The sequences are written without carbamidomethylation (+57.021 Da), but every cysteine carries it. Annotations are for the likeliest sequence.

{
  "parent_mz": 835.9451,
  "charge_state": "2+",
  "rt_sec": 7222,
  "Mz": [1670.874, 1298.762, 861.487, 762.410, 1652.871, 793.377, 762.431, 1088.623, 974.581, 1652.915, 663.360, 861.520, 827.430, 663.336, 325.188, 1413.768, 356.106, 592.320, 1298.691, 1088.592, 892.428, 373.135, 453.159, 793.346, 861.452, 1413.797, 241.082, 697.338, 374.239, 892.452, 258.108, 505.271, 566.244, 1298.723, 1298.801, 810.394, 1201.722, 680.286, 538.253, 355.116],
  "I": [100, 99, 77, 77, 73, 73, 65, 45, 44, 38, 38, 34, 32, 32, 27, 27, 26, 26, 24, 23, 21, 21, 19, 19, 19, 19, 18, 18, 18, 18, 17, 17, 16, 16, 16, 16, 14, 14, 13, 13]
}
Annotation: {"374.239": "y3", "505.271": "y4", "592.320": "y5", "663.360": "y6", "762.410": "y7", "861.487": "y8", "974.581": "y9", "1088.623": "y10", "1298.762": "y12", "1413.768": "y13", "258.108": "b2", "373.135": "b3", "810.394": "b7", "241.082": "b2-NH3", "356.106": "b3-NH3", "453.159": "b4-NH3", "566.244": "b5-NH3", "680.286": "b6-NH3", "793.377": "b7-NH3", "892.452": "b8-NH3", "827.430": "parent-NH3 2+", "1670.874": "parent", "325.188": "int(PLN)"}
Putative IDs:
1. QEDPLNLVVASMNLK | very high
Mods: none; Precursor mass error: +2.8 ppm; Intensity explained: 65%; Cleavages seen: 10 of 14; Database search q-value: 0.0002; Source protein: CUB domain-containing protein (D915_001441, A0A4E0RLJ1); Protein positions: 187-201; Organism: Fasciola hepatica; Precursor neutral mass: 1669.876 Da; Order taken from the database: Q1-E2, P4-L5, N13-K15

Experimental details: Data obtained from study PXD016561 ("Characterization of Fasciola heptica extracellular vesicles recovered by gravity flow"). The origin of the sample is Fasciola hepatica. Digestion: trypsin.